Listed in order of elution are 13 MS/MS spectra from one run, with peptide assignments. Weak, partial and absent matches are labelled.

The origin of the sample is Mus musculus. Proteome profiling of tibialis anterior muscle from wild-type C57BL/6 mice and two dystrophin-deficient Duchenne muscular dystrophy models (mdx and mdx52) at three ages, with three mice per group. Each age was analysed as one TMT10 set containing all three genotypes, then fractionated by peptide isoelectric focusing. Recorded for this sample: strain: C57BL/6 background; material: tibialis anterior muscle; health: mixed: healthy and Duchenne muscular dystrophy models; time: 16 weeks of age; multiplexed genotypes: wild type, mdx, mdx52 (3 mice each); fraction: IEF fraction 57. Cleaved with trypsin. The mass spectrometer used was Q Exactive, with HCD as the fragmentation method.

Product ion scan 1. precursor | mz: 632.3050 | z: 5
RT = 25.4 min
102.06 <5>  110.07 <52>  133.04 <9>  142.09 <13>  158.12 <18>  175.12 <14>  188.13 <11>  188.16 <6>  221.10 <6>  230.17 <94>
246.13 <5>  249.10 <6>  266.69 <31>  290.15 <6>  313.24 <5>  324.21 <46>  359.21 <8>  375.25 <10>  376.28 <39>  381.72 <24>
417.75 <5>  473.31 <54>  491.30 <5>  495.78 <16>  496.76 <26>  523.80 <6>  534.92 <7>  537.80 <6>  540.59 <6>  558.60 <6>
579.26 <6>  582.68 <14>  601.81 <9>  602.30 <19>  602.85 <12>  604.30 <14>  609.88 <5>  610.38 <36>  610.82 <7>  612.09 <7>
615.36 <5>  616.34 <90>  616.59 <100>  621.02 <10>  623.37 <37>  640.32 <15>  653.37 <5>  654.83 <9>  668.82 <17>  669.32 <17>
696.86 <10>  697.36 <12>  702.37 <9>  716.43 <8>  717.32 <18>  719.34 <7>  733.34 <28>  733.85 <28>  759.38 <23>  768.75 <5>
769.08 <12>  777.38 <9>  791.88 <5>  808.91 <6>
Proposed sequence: [TMT6plex]-SC[Carbamidomethyl]K[TMT6plex]C[Carbamidomethyl]SQEEHC[Carbamidomethyl]LSSDLDDDRK[TMT6plex] with an M+1 precursor, fair; alternatively [TMT6plex]-SC[Carbamidomethyl]K[TMT6plex]C[Carbamidomethyl]SQ[Deamidated]EEHC[Carbamidomethyl]LSSDLDDDRK[TMT6plex], speculative
Fragment ions for the leading candidate: 376.28 -> y1 | 266.69 -> y2^2 | 324.21 -> y3^2 | 381.72 -> y4^2 | 495.78 -> y6^2 | 640.32 -> y9^2 | 696.86 -> y10^2 | 417.75 -> b3^2 | 102.06 -> imm E | 110.07 -> imm H | 133.04 -> imm C(cam) | 230.17 -> tag ion | 697.36 -> y10^2 iso1

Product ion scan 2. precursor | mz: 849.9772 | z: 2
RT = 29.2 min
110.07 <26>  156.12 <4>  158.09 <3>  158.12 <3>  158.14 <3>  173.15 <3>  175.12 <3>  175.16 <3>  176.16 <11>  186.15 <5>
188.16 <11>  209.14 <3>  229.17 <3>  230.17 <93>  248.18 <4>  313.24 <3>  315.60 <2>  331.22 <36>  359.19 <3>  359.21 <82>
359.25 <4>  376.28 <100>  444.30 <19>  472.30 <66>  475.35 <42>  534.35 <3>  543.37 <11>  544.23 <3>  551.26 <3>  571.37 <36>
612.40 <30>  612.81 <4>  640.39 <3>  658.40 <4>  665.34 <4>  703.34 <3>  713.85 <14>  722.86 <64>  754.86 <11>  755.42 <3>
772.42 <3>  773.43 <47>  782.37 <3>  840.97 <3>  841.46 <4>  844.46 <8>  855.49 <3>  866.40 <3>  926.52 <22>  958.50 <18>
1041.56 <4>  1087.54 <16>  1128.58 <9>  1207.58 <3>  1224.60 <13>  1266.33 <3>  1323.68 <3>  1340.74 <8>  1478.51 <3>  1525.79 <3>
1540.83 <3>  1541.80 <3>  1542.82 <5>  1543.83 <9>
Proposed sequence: [TMT6plex]-ELVSDANQ[Deamidated]HVK[TMT6plex], firm
PTMs: a TMT 6/10/11-plex tag on the N-terminus, deamidation on Q8 and a TMT 6/10/11-plex tag on K11; Calculated monoisotopic mass: 1697.9354 Da; Mass error: +2.6 ppm; Explained intensity: 78%
Fragment ions: 376.28 -> y1 | 475.35 -> y2 | 612.40 -> y3 | 855.49 -> y5 | 926.52 -> y6 | 1041.56 -> y7 | 1128.58 -> y8 | 1340.74 -> y10 | 359.21 -> b1 | 472.30 -> b2 | 571.37 -> b3 | 658.40 -> b4 | 773.43 -> b5 | 844.46 -> b6 | 958.50 -> b7 | 1087.54 -> b8 | 1224.60 -> b9 | 612.81 -> b9^2 | 1323.68 -> b10 | 359.25 -> y1-NH3 | 640.39 -> b4-H2O | 755.42 -> b5-H2O | 1207.58 -> b9-NH3 | 331.22 -> a1 | 444.30 -> a2 | 543.37 -> a3 | 840.97 -> precursor-H2O^2 | 841.46 -> precursor-NH3^2 | 110.07 -> imm H | 230.17 -> tag ion

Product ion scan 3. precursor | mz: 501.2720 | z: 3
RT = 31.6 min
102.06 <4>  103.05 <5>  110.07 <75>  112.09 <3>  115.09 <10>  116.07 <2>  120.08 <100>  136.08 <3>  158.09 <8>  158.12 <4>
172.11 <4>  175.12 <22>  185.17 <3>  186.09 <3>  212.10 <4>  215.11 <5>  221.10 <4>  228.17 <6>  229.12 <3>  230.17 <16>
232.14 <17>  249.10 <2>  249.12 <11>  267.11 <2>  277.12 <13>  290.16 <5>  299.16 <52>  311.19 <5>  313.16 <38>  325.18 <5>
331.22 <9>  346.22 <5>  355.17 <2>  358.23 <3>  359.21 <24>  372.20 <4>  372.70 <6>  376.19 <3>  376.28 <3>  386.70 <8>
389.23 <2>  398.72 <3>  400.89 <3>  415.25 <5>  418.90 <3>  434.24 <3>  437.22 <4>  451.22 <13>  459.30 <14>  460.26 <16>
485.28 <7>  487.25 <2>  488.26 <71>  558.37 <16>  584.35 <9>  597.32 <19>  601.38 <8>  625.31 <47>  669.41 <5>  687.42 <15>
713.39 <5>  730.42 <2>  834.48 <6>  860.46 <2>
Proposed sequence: [TMT6plex]-EEHFEVLR[Deamidated]GR, good
PTMs: a TMT 6/10/11-plex tag on the N-terminus and citrullination on R8; Calculated monoisotopic mass: 1500.7888 Da; Mass error: +3.6 ppm; Explained intensity: 73%
Fragment ions: 175.12 -> y1 | 232.14 -> y2 | 389.23 -> y3 | 601.38 -> y5 | 730.42 -> y6 | 359.21 -> b1 | 488.26 -> b2 | 625.31 -> b3 | 313.16 -> b3^2 | 386.70 -> b4^2 | 451.22 -> b5^2 | 158.09 -> y1-NH3 | 215.11 -> y2-NH3 | 372.20 -> y3-NH3 | 485.28 -> y4-NH3 | 584.35 -> y5-NH3 | 713.39 -> y6-NH3 | 860.46 -> y7-NH3 | 331.22 -> a1 | 460.26 -> a2 | 597.32 -> a3 | 229.12 -> internal EV | 249.10 -> internal EH-H2O | 249.12 -> internal FE-CO | 267.11 -> internal EH | 277.12 -> internal FE | 376.19 -> internal FEV | 102.06 -> imm E | 110.07 -> imm H | 112.09 -> imm R-NH3 | 120.08 -> imm F | 230.17 -> tag ion

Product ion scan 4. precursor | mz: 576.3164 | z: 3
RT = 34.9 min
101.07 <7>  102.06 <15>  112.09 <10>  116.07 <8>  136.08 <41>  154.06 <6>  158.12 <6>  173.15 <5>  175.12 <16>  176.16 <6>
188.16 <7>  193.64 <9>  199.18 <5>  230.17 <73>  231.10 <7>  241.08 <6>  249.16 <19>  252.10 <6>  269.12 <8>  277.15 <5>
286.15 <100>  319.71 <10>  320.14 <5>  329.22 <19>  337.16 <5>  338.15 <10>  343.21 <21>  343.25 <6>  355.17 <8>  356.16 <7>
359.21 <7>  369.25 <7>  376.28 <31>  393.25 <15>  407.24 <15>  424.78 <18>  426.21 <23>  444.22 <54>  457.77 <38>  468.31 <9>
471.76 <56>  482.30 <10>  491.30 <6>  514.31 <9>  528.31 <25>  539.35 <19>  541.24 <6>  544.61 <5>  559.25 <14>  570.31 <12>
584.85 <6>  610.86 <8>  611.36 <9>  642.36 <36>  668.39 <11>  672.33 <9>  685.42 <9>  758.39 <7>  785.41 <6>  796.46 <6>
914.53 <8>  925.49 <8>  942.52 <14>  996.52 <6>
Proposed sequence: [TMT6plex]-RVAEQELLDASE[Dehydrated]R, good
PTMs: a TMT 6/10/11-plex tag on the N-terminus and dehydration on E12; Calculated monoisotopic mass: 1725.9213 Da; Mass error: +3.5 ppm; Explained intensity: 63%
Fragment ions: 175.12 -> y1 | 286.15 -> y2 | 444.22 -> y4 | 559.25 -> y5 | 672.33 -> y6 | 785.41 -> y7 | 193.64 -> b1^2 | 685.42 -> b4 | 343.21 -> b4^2 | 407.24 -> b5^2 | 942.52 -> b6 | 471.76 -> b6^2 | 528.31 -> b7^2 | 584.85 -> b8^2 | 642.36 -> b9^2 | 269.12 -> y2-NH3 | 355.17 -> y3-H2O | 356.16 -> y3-NH3 | 426.21 -> y4-H2O | 541.24 -> y5-H2O | 468.31 -> b2-NH3 | 539.35 -> b3-NH3 | 668.39 -> b4-NH3 | 796.46 -> b5-NH3 | 925.49 -> b6-NH3 | 914.53 -> a6 | 570.31 -> precursor-H2O^3 | 101.07 -> imm Q | 102.06 -> imm E | 112.09 -> imm R-NH3 | 230.17 -> tag ion

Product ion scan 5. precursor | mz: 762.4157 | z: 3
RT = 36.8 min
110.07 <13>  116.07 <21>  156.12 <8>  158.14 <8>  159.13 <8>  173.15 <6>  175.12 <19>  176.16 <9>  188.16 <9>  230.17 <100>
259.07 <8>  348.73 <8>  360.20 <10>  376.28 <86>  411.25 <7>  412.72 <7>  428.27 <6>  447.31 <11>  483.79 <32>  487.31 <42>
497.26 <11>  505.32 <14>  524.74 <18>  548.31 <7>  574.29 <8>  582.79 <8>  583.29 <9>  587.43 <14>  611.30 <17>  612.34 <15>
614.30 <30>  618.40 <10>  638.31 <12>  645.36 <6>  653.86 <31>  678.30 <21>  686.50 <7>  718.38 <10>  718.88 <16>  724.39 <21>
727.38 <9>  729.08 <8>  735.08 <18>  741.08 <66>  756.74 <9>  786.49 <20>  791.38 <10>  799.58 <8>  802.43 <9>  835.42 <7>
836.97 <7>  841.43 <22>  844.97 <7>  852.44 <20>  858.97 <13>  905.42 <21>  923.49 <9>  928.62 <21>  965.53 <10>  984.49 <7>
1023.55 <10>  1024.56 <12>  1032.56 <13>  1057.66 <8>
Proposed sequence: [TMT6plex]-K[TMT6plex]VIEEQM[Oxidation]EPALEK[TMT6plex] and a calcium ion in place of two protons (+37.947 Da), position not fixed by the fragments, good
Fragment ions: 376.28 -> y1 | 505.32 -> y2 | 618.40 -> y3 | 786.49 -> y5 | 587.43 -> b1 | 686.50 -> b2 | 799.58 -> b3 | 928.62 -> b4 | 548.31 -> b5^2 | 612.34 -> b6^2 | 487.31 -> y2-H2O | 791.38 -> y11-H2O^2 | 741.08 -> precursor-CH4SO^3 | 756.74 -> precursor-NH3^3 | 230.17 -> tag ion

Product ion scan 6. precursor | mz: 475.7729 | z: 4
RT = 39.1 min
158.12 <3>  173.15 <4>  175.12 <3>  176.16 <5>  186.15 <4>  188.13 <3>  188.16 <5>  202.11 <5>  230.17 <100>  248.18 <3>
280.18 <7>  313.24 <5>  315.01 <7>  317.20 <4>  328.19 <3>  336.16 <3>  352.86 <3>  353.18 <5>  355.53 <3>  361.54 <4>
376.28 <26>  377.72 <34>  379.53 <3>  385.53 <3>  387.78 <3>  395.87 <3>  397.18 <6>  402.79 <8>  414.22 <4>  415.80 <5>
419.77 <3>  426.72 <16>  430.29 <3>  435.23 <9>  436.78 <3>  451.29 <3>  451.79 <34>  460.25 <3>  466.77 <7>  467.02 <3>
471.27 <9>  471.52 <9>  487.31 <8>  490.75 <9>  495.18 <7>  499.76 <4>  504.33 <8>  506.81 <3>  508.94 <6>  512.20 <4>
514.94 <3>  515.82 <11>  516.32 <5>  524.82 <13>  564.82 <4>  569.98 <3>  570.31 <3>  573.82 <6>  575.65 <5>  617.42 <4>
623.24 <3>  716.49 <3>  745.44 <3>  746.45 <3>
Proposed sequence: [TMT6plex]-SLK[TMT6plex]DEDVLQK[TMT6plex] with a calcium ion in place of two protons (+37.947 Da); the site is not settled, good
Fragment ions: 376.28 -> y1 | 504.33 -> y2 | 617.42 -> y3 | 716.49 -> y4 | 435.23 -> y5^2 | 499.76 -> y6^2 | 317.20 -> b1 | 430.29 -> b2 | 451.79 -> b4^2 | 516.32 -> b5^2 | 487.31 -> y2-NH3 | 426.72 -> y5-NH3^2 | 490.75 -> y6-H2O^2 | 471.27 -> precursor-H2O^4 | 471.52 -> precursor-NH3^4 | 495.18 -> internal ED[Cation:Ca]VL | 230.17 -> tag ion

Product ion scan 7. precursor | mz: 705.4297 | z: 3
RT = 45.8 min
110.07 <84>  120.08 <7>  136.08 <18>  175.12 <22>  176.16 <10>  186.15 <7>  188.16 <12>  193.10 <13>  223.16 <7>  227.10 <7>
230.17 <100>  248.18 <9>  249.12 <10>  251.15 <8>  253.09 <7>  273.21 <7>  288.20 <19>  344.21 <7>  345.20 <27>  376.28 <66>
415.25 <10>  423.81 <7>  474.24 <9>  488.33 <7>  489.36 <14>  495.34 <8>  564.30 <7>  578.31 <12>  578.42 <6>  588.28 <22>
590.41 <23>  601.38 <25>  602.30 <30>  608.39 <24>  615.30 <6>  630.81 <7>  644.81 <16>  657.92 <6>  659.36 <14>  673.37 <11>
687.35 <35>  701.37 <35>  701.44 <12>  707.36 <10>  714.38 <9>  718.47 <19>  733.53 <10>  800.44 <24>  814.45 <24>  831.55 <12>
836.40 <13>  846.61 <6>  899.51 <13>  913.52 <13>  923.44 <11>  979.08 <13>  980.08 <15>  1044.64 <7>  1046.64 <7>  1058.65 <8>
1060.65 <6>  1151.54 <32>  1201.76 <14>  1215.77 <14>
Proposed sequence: no confident match

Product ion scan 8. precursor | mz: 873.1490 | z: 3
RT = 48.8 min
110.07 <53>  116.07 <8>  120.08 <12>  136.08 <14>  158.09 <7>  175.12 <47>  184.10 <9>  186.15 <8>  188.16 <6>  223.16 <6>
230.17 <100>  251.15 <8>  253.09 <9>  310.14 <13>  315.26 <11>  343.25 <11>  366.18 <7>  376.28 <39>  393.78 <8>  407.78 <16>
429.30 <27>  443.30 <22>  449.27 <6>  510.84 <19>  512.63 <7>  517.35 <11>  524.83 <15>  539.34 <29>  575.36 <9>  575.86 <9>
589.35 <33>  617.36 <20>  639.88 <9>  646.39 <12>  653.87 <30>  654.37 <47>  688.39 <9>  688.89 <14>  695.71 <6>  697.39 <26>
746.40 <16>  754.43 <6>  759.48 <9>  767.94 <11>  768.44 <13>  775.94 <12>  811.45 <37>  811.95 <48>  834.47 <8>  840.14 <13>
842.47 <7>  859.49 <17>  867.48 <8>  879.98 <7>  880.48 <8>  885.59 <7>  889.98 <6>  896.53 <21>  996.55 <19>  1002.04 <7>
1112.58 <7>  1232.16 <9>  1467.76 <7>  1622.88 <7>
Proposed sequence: [TMT6plex]-IK[TMT6plex]NAYEESLDHLETLK[Succinyl]R, good
PTMs: a TMT 6/10/11-plex tag on the N-terminus, a TMT 6/10/11-plex tag on K2 and succinylation on K16; Calculated monoisotopic mass: 2616.4165 Da; Mass error: +3.3 ppm; Explained intensity: 63%
Fragment ions: 175.12 -> y1 | 617.36 -> y4 | 746.40 -> y5 | 859.49 -> y6 | 996.55 -> y7 | 343.25 -> b1 | 407.78 -> b3^2 | 885.59 -> b4 | 443.30 -> b4^2 | 524.83 -> b5^2 | 589.35 -> b6^2 | 653.87 -> b7^2 | 697.39 -> b8^2 | 811.45 -> b10^2 | 879.98 -> b11^2 | 158.09 -> y1-NH3 | 688.39 -> b8-H2O^2 | 315.26 -> a1 | 867.48 -> precursor-NH3^3 | 223.16 -> internal HL-CO | 251.15 -> internal HL | 253.09 -> internal DH | 366.18 -> internal LDH | 110.07 -> imm H | 136.08 -> imm Y | 230.17 -> tag ion | 654.37 -> b7^2 iso1 | 688.89 -> b8-H2O^2 iso1 | 811.95 -> b10^2 iso1 | 880.48 -> b11^2 iso1

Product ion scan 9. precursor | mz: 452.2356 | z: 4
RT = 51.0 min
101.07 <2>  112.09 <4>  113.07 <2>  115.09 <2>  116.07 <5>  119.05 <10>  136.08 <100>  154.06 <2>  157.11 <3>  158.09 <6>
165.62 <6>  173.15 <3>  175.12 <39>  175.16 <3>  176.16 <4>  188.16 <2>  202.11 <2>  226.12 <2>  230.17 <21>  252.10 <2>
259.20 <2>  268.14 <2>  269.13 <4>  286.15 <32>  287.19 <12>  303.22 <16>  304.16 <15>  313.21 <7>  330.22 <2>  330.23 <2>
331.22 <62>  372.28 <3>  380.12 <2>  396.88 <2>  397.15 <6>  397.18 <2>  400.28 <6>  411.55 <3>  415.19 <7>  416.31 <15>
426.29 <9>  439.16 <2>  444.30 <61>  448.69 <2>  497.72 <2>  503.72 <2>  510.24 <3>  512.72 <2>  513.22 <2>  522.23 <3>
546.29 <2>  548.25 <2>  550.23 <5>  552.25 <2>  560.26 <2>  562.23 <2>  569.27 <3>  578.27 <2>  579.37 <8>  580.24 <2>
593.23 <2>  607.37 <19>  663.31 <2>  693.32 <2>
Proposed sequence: [TMT6plex]-TLYLQSVTSIEER with a calcium ion in place of two protons (+37.947 Da); the site is not settled, tentative
Fragment ions: 175.12 -> y1 | 304.16 -> y2 | 331.22 -> b1 | 444.30 -> b2 | 607.37 -> b3 | 157.11 -> y1-H2O | 158.09 -> y1-NH3 | 286.15 -> y2-H2O | 426.29 -> b2-H2O | 303.22 -> a1 | 416.31 -> a2 | 579.37 -> a3 | 101.07 -> imm Q | 112.09 -> imm R-NH3 | 136.08 -> imm Y | 230.17 -> tag ion

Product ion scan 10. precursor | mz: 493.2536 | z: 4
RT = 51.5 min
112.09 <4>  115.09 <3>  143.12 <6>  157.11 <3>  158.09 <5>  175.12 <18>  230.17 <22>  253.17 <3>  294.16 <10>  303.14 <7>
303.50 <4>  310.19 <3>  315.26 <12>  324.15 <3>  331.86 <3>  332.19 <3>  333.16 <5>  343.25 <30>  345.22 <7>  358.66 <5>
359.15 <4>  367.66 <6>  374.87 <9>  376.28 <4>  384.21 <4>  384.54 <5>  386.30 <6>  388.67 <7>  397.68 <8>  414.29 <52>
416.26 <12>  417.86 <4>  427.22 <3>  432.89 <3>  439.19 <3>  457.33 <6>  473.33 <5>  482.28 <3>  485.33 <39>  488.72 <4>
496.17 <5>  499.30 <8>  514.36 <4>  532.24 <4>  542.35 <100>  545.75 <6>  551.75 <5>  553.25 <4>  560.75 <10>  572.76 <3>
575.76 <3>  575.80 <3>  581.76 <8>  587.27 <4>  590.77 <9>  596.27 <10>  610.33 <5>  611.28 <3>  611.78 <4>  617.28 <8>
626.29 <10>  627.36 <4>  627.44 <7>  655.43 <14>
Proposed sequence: [TMT6plex]-LAAGLAGSLEEQM[Oxidation]AGLR with a calcium ion in place of two protons (+37.947 Da); the site is not settled, good
Fragment ions: 175.12 -> y1 | 345.22 -> y3 | 416.26 -> y4 | 343.25 -> b1 | 414.29 -> b2 | 485.33 -> b3 | 542.35 -> b4 | 655.43 -> b5 | 157.11 -> y1-H2O | 158.09 -> y1-NH3 | 499.30 -> y5-CH4SO | 627.36 -> y6-CH4SO | 315.26 -> a1 | 386.30 -> a2 | 457.33 -> a3 | 514.36 -> a4 | 627.44 -> a5 | 112.09 -> imm R-NH3 | 230.17 -> tag ion

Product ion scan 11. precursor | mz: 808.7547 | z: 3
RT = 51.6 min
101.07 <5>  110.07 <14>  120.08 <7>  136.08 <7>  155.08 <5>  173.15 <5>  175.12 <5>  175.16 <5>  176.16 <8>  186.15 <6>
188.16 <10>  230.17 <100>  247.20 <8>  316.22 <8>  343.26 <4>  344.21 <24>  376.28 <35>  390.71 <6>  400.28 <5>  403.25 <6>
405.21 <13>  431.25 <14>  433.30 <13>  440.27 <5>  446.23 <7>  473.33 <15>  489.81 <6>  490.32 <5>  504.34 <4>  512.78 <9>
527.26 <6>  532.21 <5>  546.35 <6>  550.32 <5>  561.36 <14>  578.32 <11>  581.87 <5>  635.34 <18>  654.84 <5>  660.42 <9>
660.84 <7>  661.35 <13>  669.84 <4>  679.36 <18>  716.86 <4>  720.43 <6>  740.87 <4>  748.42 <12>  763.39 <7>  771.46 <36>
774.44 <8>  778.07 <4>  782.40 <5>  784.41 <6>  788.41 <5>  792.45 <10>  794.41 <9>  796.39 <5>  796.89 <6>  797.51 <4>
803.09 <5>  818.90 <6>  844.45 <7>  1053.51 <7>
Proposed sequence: [TMT6plex]-NSFTIPSQPGIPEEVGAGK[TMT6plex] plus a calcium ion in place of two protons (+37.947 Da), site not determined, good
Fragment ions: 376.28 -> y1 | 433.30 -> y2 | 504.34 -> y3 | 561.36 -> y4 | 660.42 -> y5 | 1053.51 -> y8 | 527.26 -> y8^2 | 660.84 -> y11^2 | 344.21 -> b1 | 431.25 -> b2 | 578.32 -> b3 | 679.36 -> b4 | 792.45 -> b5 | 771.46 -> y6-H2O | 661.35 -> b4-H2O | 774.44 -> b5-H2O | 316.22 -> a1 | 403.25 -> a2 | 550.32 -> a3 | 803.09 -> precursor-NH3^3 | 155.08 -> internal PG | 532.21 -> internal PGIPE[Cation:Ca] | 101.07 -> imm Q | 120.08 -> imm F | 230.17 -> tag ion

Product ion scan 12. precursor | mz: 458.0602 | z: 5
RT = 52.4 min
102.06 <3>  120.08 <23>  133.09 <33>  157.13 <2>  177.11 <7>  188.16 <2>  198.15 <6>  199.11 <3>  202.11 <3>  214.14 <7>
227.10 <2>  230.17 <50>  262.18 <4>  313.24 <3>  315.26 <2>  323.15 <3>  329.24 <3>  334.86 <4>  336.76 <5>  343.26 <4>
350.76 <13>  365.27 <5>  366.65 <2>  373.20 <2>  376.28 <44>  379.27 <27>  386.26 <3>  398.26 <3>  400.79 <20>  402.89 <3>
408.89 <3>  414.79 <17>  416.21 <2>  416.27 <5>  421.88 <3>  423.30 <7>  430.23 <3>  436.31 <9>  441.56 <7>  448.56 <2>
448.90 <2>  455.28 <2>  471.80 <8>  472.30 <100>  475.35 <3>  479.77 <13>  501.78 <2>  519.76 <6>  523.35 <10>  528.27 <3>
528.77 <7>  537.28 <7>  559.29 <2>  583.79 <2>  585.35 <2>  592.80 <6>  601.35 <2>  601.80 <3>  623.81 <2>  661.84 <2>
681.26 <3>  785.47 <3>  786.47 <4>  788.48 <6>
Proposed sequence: [TMT6plex]-LK[TMT6plex]GADPEDVITGAFK[TMT6plex] plus a potassium ion in place of a proton (+37.956 Da), site not determined, good
Fragment ions: 376.28 -> y1 | 523.35 -> y2 | 262.18 -> y2^2 | 559.29 -> y8^2 | 623.81 -> y9^2 | 343.26 -> b1 | 350.76 -> b2^2 | 379.27 -> b3^2 | 414.79 -> b4^2 | 472.30 -> b5^2 | 585.35 -> b7^2 | 661.84 -> b8^2 | 315.26 -> a1 | 199.11 -> internal PE-CO | 227.10 -> internal PE | 601.35 -> internal K[TMT6plex]GAD | 102.06 -> imm E | 120.08 -> imm F | 230.17 -> tag ion

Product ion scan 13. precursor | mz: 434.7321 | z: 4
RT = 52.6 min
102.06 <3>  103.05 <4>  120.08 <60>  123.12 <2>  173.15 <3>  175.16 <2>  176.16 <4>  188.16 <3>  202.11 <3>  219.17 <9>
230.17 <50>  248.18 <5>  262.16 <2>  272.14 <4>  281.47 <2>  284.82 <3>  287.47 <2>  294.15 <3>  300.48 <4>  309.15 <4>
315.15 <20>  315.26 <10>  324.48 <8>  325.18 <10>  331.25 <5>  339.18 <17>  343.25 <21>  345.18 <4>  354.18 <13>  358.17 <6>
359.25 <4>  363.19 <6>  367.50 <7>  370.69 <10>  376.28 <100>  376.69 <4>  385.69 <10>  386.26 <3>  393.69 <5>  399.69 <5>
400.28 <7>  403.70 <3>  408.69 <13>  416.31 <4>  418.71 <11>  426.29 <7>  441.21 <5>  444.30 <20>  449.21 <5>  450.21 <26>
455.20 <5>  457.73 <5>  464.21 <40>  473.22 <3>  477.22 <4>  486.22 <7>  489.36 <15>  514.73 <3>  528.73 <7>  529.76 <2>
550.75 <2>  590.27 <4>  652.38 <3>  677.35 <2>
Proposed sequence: [TMT6plex]-LTLSC[Carbamidomethyl]EEFIK[TMT6plex] + a calcium ion in place of two protons (+37.947 Da) (site open), good
Fragment ions: 376.28 -> y1 | 489.36 -> y2 | 590.27 -> y7^2 | 343.25 -> b1 | 444.30 -> b2 | 359.25 -> y1-NH3 | 457.73 -> y5-H2O^2 | 426.29 -> b2-H2O | 315.26 -> a1 | 416.31 -> a2 | 102.06 -> imm E | 120.08 -> imm F | 230.17 -> tag ion